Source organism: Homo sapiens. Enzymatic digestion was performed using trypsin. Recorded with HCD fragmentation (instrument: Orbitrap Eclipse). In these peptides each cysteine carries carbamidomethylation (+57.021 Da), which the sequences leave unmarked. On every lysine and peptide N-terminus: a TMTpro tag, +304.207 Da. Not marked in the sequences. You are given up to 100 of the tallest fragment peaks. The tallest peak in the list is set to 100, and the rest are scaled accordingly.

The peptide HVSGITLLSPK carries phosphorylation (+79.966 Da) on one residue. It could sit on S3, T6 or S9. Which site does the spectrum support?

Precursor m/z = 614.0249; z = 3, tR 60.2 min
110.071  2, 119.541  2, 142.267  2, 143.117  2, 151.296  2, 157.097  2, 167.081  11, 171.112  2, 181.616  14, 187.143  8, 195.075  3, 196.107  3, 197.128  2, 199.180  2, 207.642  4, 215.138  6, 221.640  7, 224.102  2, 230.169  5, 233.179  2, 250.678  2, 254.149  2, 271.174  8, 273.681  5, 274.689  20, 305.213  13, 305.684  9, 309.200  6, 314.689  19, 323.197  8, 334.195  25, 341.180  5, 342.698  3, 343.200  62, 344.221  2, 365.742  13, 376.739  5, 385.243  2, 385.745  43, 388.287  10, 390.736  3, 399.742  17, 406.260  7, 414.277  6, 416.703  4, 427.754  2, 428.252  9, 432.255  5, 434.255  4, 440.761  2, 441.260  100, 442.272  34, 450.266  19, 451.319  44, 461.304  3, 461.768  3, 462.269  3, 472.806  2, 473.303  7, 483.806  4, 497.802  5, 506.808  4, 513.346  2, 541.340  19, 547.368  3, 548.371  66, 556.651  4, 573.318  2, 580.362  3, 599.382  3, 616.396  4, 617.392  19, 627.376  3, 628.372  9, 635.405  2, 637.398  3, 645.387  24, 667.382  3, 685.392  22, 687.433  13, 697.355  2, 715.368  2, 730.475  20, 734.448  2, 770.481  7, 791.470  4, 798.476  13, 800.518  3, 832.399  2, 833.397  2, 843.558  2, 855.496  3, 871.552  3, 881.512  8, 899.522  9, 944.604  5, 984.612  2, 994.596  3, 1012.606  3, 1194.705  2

S9, not T6, is consistent with b6²⁺ at 450.266, b7²⁺ at 506.808 and b6 at 899.522. Putting the modification on S9 matches b4²⁺ at 343.200, b6²⁺ at 450.266 and b4 at 685.392; putting it on S3 does not. The modified residue is S9: HVSGITLLS(ph)PK.

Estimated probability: 0.99
Annotated peaks:
451.319  y1
548.371  y2
274.689  y2²⁺
715.368  y3
442.272  b1
221.640  b1²⁺
541.340  b2
271.174  b2²⁺
628.372  b3
314.689  b3²⁺
685.392  b4
343.200  b4²⁺
798.476  b5
399.742  b5²⁺
899.522  b6
450.266  b6²⁺
1012.606  b7
506.808  b7²⁺
617.392  y3-H3PO4
697.355  y3-H2O
309.200  y3-H3PO4²⁺
730.475  y4-H3PO4
365.742  y4-H3PO4²⁺
843.558  y5-H3PO4
462.269  y5-H2O²⁺
944.604  y6-H3PO4
472.806  y6-H3PO4²⁺
305.684  b3-H2O²⁺
667.382  b4-H2O
334.195  b4-H2O²⁺
390.736  b5-H2O²⁺
881.512  b6-H2O
441.260  b6-H2O²⁺
994.596  b7-H2O
497.802  b7-H2O²⁺
1194.705  b9-H3PO4
414.277  a1
513.346  a2
770.481  a5
984.612  a7
143.117  int GI-CO
171.112  int GI
187.143  int IT-CO
197.128  int IT-H2O
215.138  int IT
385.243  int GITL
110.071  immonium H
305.213  tag ion